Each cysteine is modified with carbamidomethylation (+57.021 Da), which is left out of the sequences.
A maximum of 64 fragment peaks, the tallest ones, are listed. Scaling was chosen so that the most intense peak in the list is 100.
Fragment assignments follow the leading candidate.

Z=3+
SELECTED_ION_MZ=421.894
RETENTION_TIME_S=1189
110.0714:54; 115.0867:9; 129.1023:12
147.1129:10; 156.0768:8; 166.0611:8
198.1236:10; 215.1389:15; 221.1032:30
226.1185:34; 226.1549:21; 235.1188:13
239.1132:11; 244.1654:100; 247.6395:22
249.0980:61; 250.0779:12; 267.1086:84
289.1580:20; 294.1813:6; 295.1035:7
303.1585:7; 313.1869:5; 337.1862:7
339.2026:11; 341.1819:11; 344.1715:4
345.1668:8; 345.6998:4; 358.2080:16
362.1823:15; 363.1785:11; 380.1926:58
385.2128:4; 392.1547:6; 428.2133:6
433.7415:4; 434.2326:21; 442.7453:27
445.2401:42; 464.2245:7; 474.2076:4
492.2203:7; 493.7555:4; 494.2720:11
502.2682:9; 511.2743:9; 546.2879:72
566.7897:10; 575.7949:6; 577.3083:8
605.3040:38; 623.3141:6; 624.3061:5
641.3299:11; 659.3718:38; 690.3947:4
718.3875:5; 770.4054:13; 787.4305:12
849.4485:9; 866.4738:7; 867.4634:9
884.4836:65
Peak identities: y1 (147.11) | y2 (244.17) | y3 (358.21) | y4 (445.24) | y5 (546.29) | y6 (659.37) | y7 (787.43) | y8 (884.48) | y8²⁺ (442.75) | y9²⁺ (511.27) | y10²⁺ (575.79) | b3 (380.19) | b5 (605.30) | b5²⁺ (303.16) | b6 (718.39) | y1-H2O (129.10) | y2-H2O (226.15) | y3-NH3 (341.18) | y4-NH3 (428.21) | y7-NH3 (770.41) | y7-H2O²⁺ (385.21) | y8-H2O (866.47) | y8-NH3 (867.46) | y8-H2O²⁺ (433.74) | y8-NH3²⁺ (434.23) | y9-H2O²⁺ (502.27) | y10-H2O²⁺ (566.79) | b3-H2O (362.18) | a2 (215.14) | a5 (577.31) | a6 (690.39) | int(PQ-CO) (198.12) | int(PQ) (226.12) | int(HP) (235.12) | int(EH-CO) (239.11) | int(EH-H2O) (249.10) | int(EH) (267.11) | int(PQL) (339.20) | int(HPQ) (363.18) | int(EHPQ) (492.22) | immonium H (110.07)
What it could be:
  LEHPQLTSNPK - confident
Modified residues: none | Monoisotopic mass: 1262.6619 Da | Share of listed intensity explained: 82% | Cleavages seen: 10 of 10 | Precursor neutral mass: 1262.660 Da

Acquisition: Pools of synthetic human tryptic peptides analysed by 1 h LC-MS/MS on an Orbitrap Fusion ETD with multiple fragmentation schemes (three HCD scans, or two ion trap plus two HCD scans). Recorded for this sample: run type: standard. Ions fragmented via HCD. These are synthetic peptides, not a digest.